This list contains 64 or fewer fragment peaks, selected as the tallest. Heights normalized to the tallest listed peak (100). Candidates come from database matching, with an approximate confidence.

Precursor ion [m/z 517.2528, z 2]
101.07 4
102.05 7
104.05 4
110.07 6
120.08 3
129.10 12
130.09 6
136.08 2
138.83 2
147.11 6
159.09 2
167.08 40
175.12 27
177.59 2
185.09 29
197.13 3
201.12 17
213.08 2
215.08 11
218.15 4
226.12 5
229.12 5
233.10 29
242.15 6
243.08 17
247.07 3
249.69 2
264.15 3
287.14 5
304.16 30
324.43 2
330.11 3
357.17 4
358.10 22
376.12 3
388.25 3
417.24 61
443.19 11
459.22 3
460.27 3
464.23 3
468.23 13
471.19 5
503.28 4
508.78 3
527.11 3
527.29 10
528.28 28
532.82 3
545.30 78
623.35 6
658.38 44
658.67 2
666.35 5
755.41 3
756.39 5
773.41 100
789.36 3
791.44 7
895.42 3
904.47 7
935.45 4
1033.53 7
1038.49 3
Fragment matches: 175.12 [y1+]; 304.16 [y2+]; 417.24 [y3+]; 545.30 [y4+]; 658.38 [y5+]; 773.41 [y6+]; 376.12 [b3+]; 287.14 [y2-NH3+]; 527.29 [y4-H2O+]; 528.28 [y4-NH3+]; 264.15 [y4-H2O++]; 755.41 [y6-H2O+]; 756.39 [y6-NH3+]; 243.08 [b2-H2O+]; 358.10 [b3-H2O+]; 471.19 [b4-H2O+]; 102.05 [a1+]; 233.10 [a2+]; 201.12 [internal DL-CO]; 229.12 [internal DL]; 242.15 [internal LQ]; 247.07 [internal MD]; 357.17 [internal DLQ]; 101.07 [imm. Q]; 104.05 [imm. M]
Best hit: EMDLQIER, probability 99%
Mods: none
Formula: C42H72N12O16S
Error: +0.1 ppm
Share of listed intensity explained: 69%
Bonds covered: 6 of 7
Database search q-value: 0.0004

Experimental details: The digesting enzyme was trypsin. Instrument used: Orbitrap Fusion Lumos.